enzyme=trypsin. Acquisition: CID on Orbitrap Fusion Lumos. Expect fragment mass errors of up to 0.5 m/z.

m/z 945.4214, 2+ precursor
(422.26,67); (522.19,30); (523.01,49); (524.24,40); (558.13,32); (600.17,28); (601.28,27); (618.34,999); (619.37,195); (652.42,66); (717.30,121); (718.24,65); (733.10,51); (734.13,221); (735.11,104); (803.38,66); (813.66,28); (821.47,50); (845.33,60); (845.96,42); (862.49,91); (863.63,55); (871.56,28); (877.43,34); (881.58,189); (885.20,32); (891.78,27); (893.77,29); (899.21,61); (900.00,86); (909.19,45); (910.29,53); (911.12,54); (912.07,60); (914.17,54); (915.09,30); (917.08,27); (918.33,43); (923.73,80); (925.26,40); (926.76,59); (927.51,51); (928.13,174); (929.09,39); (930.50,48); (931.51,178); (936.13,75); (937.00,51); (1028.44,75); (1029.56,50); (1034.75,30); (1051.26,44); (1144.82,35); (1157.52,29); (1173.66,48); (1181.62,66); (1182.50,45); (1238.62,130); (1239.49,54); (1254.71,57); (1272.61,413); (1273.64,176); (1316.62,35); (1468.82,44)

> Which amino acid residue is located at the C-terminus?
Arginine, written R.

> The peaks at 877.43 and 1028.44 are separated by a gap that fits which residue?
Between the peaks lies a gap of 151.01, matching cysteine (C) with trioxidation, for which the residue mass is 150.99.

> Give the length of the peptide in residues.
The peptide has 15 residues.

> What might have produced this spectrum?
- TVYC[+57.0215]KPIC[+47.9847]C[+57.0215]VPVC[+57.0215]SR (prob. 90%)

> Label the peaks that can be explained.
422.26 → y3
618.34 → y5
717.30 → y6
877.43 → y7
1028.44 → y8
1238.62 → y10
524.24 → b4
652.42 → b5
862.49 → b7
1173.66 → b9
1272.61 → b10
1468.82 → b12
619.37 → y5 M+1
718.24 → y6 M+1
863.63 → b7 M+1
1029.56 → y8 M+1
1239.49 → y10 M+1
1273.64 → b10 M+1

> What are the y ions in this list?
y3, y5, y6, y7, y8 and y10.

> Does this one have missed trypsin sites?
None.

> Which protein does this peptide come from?
Keratin-associated protein 10-11 (KRTAP10-11, P60412), residues 196 to 210.